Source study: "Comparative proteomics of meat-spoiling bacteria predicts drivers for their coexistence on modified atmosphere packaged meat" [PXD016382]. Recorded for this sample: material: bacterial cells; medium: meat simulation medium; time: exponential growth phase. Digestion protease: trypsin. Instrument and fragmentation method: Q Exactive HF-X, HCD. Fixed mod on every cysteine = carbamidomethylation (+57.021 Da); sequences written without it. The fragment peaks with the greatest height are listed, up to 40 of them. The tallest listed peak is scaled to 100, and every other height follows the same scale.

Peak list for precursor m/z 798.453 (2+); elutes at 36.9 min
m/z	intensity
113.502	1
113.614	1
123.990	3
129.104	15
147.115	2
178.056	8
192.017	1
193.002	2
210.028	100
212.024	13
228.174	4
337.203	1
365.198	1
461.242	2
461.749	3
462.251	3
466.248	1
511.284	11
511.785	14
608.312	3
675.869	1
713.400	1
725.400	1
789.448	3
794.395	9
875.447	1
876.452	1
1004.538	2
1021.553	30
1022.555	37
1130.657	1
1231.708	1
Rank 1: GLGHTGGTIDKLEAVK - 90%
Calculated mass: 1594.8679 Da | Explained intensity: 12% | Backbone bonds with an ion: 5 of 15 | Measured neutral mass: 1594.891 Da | Order not shown by the fragments: G1-L2, G3-H4, G6-A14
Fragment annotation: {"y1-18": 129.104, "y1": 147.115, "y2-18": 228.174, "a4": 337.203, "b4": 365.198, "b5": 466.248, "b14^2": 675.869, "y14^2": 713.400, "b15^2": 725.400, "prec-18^2": 789.448, "y11": 1130.657, "y12": 1231.708}